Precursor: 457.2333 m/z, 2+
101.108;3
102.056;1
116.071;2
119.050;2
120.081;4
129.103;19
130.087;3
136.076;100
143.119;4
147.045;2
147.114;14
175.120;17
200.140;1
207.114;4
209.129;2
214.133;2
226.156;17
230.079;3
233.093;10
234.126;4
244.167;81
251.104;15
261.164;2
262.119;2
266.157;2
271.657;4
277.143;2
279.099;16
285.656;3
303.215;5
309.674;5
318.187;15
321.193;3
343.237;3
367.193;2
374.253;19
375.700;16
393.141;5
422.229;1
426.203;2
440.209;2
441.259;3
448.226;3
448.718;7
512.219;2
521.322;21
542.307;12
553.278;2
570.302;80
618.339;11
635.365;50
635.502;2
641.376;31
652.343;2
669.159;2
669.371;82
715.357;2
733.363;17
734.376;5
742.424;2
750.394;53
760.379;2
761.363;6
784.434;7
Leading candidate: YDNFAKR
Reliability: almost certain
Competing matches: n/a
Mods: none
Molecular formula: C41H60N12O12
Monoisotopic mass: 912.4454 Da
Precursor mass error: +7.3 ppm
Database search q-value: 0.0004
Observed mass: 912.452 Da
Fragment assignments:
175.120: y1+
303.215: y2+
374.253: y3+
521.322: y4+
261.164: y4++
635.365: y5+
318.187: y5++
750.394: y6+
375.700: y6++
279.099: b2+
393.141: b3+
618.339: y5-NH3+
309.674: y5-NH3++
733.363: y6-NH3+
251.104: a2+
448.226: parent-H2O++
448.718: parent-NH3++
200.140: int(AK)
230.079: int(DN)
234.126: int(NF-CO)
262.119: int(NF)
101.108: imm(K)
120.081: imm(F)
136.076: imm(Y)

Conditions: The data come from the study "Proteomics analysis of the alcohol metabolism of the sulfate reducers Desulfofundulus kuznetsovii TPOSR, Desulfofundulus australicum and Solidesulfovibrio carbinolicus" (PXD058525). Recorded for this sample: material: cells; genotype: wild type; treatment: electron donor: methanol; dose: 20 mM; medium: sulfate basal medium with cobalt and vitamin B12; time: mid-exponential phase. Proteins were subjected to digestion with trypsin. Fragment spectra were generated by HCD and measured on Orbitrap Exploris 480.